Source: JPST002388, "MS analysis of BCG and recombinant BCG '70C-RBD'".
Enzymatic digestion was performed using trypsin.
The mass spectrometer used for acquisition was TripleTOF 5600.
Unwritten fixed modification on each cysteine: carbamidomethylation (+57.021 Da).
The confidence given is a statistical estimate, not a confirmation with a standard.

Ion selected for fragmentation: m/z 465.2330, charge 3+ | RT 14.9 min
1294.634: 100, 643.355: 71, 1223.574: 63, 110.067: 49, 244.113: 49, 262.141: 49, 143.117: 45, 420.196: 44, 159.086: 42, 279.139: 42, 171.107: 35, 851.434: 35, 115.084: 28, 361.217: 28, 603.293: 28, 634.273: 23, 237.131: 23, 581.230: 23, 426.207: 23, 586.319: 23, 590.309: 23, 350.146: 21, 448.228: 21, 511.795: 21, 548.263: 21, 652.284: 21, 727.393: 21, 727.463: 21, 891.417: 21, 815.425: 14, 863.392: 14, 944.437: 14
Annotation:
| m/z | ion |
|---|---|
| 1294.63 | y12 |
| 643.36 | y6 |
| 1223.57 | y11 |
| 262.14 | y2 |
| 143.12 | a2 |
| 420.20 | int HGPQ |
| 171.11 | b2 |
| 851.43 | y8 |
| 361.22 | y3 |
| 603.29 | y11-H2O++ |
| 426.21 | y8++ |
| 586.32 | y5 |
Proposed sequence: VAEGWAHGPQVDK, 0.99
PTMs: none
Chemical formula: C62H92N18O19
Cleavages seen: 7 of 12
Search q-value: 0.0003
Precursor neutral mass: 1392.677 Da
Order not fixed by the main ion series: E3-W5, A6-H7, P9-Q10, D12-K13